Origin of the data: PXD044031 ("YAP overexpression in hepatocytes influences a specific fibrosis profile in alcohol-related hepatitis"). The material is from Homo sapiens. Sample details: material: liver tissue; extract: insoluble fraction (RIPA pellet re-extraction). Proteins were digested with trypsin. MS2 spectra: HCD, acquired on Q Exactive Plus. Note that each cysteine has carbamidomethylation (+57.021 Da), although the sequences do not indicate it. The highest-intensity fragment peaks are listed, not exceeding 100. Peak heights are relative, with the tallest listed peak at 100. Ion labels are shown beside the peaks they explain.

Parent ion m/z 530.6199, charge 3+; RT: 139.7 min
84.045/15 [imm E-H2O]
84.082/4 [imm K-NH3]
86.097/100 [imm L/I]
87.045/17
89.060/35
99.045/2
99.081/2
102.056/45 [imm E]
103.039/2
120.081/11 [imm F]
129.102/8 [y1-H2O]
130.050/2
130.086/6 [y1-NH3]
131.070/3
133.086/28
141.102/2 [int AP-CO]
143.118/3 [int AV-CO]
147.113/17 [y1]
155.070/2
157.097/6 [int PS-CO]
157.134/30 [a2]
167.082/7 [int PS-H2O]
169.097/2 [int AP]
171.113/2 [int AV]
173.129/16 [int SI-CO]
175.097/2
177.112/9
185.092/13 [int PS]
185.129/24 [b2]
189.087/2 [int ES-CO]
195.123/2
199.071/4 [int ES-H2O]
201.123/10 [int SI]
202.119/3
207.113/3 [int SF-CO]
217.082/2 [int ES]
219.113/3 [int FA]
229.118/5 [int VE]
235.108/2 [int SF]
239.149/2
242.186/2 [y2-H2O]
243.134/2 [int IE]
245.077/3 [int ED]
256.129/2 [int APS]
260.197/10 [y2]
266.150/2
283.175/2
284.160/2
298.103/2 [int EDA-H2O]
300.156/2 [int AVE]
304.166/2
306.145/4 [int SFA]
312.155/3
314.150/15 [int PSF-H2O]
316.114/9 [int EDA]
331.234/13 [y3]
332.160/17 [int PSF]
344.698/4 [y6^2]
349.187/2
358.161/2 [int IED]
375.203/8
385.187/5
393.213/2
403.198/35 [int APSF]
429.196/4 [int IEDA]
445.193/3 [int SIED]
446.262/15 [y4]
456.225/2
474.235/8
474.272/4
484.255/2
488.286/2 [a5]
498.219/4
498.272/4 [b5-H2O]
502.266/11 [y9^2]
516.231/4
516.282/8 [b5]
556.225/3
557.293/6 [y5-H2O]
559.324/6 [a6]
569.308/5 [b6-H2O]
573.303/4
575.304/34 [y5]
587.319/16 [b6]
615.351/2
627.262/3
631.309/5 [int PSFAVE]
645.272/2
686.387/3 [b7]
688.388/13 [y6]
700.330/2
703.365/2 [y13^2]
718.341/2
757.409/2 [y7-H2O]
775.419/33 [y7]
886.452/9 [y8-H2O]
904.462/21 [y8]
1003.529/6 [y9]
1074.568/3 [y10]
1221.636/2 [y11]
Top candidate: IAPSFAVESIEDALK
ID confidence: firm
Next best: -
Molecular formula: C72H116N16O24 | Matched intensity: 79% | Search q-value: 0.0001 | Source protein: Carbamoyl-phosphate synthase [ammonia], mitochondrial (CPS1, P31327) | Residues: 561-575 | Precursor neutral mass: 1588.838 Da